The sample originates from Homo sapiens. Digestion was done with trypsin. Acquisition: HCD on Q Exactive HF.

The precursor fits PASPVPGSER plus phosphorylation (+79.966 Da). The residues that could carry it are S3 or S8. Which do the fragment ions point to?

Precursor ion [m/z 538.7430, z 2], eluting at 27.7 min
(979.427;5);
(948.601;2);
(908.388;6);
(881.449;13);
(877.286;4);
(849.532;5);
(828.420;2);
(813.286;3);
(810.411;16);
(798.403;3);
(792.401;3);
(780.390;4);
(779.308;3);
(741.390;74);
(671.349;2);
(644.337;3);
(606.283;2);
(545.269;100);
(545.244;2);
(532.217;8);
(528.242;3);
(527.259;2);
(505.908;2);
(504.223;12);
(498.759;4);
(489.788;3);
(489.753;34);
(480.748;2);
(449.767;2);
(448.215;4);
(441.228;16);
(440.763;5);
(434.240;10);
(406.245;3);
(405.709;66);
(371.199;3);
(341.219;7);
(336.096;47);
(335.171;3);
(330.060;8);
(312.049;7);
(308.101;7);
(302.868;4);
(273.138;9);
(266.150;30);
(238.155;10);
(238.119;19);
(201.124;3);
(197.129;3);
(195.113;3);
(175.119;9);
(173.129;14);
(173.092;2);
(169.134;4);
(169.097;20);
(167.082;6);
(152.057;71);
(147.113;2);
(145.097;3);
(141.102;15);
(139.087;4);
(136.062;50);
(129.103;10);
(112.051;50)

Site assignment: S3 (PAS[Phospho]PVPGSER). b3 at 336.096, y5 at 545.269 and y7 at 741.390 can be matched with the modification on S3, but not with it on S8.

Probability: 99%
Annotation: 141.102 (a2); 169.097 (b2); 169.134 (internal-PV-CO); 175.119 (y1); 197.129 (internal-PV); 238.119 (b3-H3PO4); 273.138 (y5++); 308.101 (a3); 335.171 (b4-H3PO4); 336.096 (b3); 371.199 (y7++); 405.709 (y8-H3PO4++); 434.240 (b5-H3PO4); 441.228 (y9-H3PO4++); 448.215 (y4); 489.753 (p-H3PO4++); 504.223 (a5); 527.259 (y5-H2O); 528.242 (y5-NH3); 532.217 (b5); 545.269 (y5); 644.337 (y6); 741.390 (y7); 810.411 (y8-H3PO4); 881.449 (y9-H3PO4); 908.388 (y8); 979.427 (y9)